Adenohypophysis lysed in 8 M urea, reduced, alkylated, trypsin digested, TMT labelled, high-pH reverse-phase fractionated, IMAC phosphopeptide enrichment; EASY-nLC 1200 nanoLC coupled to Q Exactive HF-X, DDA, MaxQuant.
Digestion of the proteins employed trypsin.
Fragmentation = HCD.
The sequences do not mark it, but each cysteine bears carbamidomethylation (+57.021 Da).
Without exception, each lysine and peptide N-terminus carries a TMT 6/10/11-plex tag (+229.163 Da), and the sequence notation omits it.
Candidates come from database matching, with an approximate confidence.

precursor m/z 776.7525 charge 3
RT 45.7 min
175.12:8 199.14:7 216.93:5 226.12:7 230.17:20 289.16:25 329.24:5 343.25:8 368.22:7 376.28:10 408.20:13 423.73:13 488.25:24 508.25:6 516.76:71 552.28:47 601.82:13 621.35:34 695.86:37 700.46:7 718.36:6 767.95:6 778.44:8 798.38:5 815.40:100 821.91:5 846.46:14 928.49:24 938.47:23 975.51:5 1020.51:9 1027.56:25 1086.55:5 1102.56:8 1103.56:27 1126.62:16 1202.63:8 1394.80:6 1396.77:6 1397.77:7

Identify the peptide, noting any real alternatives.
#1 IYDPQEGAVVVLPAESQQR - 0.99

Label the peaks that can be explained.
ion	m/z
y1	175.12
internal-VV	199.14
internal-PQ	226.12
cleaved tag	230.17
b1	343.25
y7 2+	408.20
b3	621.35
y7-NH3	798.38
y7	815.40
b5	846.46
y8	928.49
b6	975.51
y9	1027.56
b8	1103.56
y10	1126.62
b9	1202.63

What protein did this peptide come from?
Testis expressed gene 10 (Predicted) (Tex10, A6KJF4), residues 599 to 617.

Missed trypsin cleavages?
There are none.

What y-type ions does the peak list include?
y1, y7, y8, y9 and y10.